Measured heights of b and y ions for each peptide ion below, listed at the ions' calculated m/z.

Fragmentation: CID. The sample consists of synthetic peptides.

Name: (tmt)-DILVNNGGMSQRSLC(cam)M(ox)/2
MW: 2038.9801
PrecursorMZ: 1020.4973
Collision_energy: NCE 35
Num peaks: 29
326.0839 5 y2
345.1971 57 b1
458.2812 46 b2
543.2305 11 y9²⁺
571.3653 65 b3
670.4337 68 b4
682.3011 5 y5
757.9010 38 b12²⁺
784.4766 35 b5
801.4170 30 b13²⁺
810.3597 5 y6
848.4024 11 y15²⁺
857.9590 51 b14²⁺
897.3917 19 y7
898.5195 35 b6
937.9744 100 b15²⁺
955.5410 24 b7
1085.4536 5 y9
1142.4751 22 y10
1143.6029 30 b9
1230.6350 11 b10
1256.5181 22 y11
1358.6936 11 b11
1370.5609 59 y12
1469.6294 24 y13
1514.7947 5 b12
1582.7135 22 y14
1695.7975 27 y15
1714.9108 8 b14

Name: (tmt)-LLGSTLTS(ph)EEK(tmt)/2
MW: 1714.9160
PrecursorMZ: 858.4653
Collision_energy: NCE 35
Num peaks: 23
343.2543 9 b1
376.2757 23 y1
456.3383 8 b2
505.3183 9 y2
513.3598 5 b3
558.7730 9 y7²⁺
600.3918 6 b4
602.2890 2 y8²⁺
630.7997 4 y9²⁺
634.3609 13 y3
687.3418 5 y10²⁺
701.4395 15 b5
801.3593 74 y4
814.5236 100 b6
902.4070 2 y5
915.5712 6 b7
1015.4910 3 y6
1116.5387 3 y7
1203.5707 2 y8
1211.6122 2 b9
1260.5922 5 y9
1340.6548 7 b10
1373.6763 5 y10

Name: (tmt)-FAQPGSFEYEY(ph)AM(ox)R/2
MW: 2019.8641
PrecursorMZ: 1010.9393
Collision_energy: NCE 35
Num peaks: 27
377.2386 18 b1
393.1915 2 y3
448.2757 25 b2
576.3343 100 b3
636.2211 8 y4
673.3871 1 b4
674.7494 1 y10²⁺
723.2758 3 y11²⁺
730.4086 6 b5
765.2637 3 y5
787.3051 2 y12²⁺
817.4406 8 b6
822.8236 1 y13²⁺
928.3270 17 y6
964.5090 14 b7
1057.3696 2 y7
1093.5516 22 b8
1204.4381 5 y8
1256.6149 8 b9
1291.4701 4 y9
1348.4916 7 y10
1385.6575 16 b10
1445.5443 56 y11
1628.6871 5 b11
1644.6400 7 y13
1699.7242 3 b12
1846.7596 3 b13

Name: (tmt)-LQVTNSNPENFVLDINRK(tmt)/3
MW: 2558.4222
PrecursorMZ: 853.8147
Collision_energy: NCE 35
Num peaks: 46
266.6920 2 y2²⁺
323.7135 2 y3²⁺
343.2543 29 b1
376.2757 21 y1
380.2556 80 y4²⁺
437.7690 10 y5²⁺
471.3128 55 b2
494.3111 8 y6²⁺
532.3768 3 y2
543.8453 12 y7²⁺
570.3813 42 b3
617.3795 13 y8²⁺
646.4198 11 y3
671.4290 20 b4
674.4009 72 y9²⁺
738.9222 13 y10²⁺
759.5038 30 y4
785.4719 24 b5
787.4486 95 y11²⁺
844.4701 12 y12²⁺
872.5039 17 b6
874.5308 25 y5
887.9861 26 y13²⁺
945.0076 32 y14²⁺
986.5468 100 b7
987.6149 90 y6
995.5314 98 y15²⁺
1045.0656 30 y16²⁺
1083.5996 5 b8
1086.6832 22 y7
1092.5841 26 b17²⁺
1109.0948 73 y17²⁺
1212.6422 24 b9
1233.7517 9 y8
1326.6851 8 b10
1347.7946 13 y9
1473.7535 5 b11
1476.8372 3 y10
1572.8219 5 b12
1573.8900 19 y11
1685.9060 4 b13
1687.9329 3 y12
1774.9650 1 y13
1800.9330 26 b14
1889.0078 1 y14
1914.0170 1 b15

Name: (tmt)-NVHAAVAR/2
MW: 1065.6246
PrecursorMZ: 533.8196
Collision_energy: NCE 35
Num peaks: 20
175.1190 16 y1
244.1530 1 y5²⁺
246.1561 3 y2
312.6824 3 y6²⁺
326.1924 39 b4²⁺
344.2131 33 b1
345.2245 7 y3
362.2166 75 y7²⁺
411.2452 37 b6²⁺
416.2616 10 y4
443.2816 27 b2
446.7637 17 b7²⁺
487.2987 18 y5
580.3405 18 b3
624.3576 37 y6
651.3776 14 b4
722.4147 43 b5
723.4260 100 y7
821.4831 20 b6
892.5202 28 b7